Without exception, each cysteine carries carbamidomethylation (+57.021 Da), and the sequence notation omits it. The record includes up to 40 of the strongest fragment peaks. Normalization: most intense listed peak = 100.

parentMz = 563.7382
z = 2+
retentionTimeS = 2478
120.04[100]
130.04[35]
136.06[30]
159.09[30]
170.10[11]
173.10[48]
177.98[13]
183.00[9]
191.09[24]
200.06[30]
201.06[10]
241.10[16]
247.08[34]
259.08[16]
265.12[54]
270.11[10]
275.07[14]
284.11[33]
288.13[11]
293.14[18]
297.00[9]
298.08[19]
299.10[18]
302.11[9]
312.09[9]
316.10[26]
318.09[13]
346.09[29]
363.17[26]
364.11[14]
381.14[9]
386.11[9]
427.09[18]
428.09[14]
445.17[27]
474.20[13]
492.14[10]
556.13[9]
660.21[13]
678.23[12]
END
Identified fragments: y1 at 120.04, immonium Y at 136.06, immonium W at 159.09, y2-H2O at 173.10, y2 at 191.09, a2 at 265.12, b2-H2O at 275.07, b2 at 293.14, y3-H2O at 302.11, b3-H2O at 346.09, b4-H2O at 474.20, b4 at 492.14, b5-H2O at 660.21, b5 at 678.23
Proposed sequence: EYAQWEEAT
Conf.: 0.99
Modifications: none
Monoisotopic mass: 1125.4615 Da
Intensity explained: 48%
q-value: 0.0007
Neutral mass: 1125.462 Da
Cleavage: one end was not made by the enzyme

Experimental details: Peptides were generated by digestion with trypsin. These are HCD spectra. Expect fragment mass errors of up to 0.5 m/z.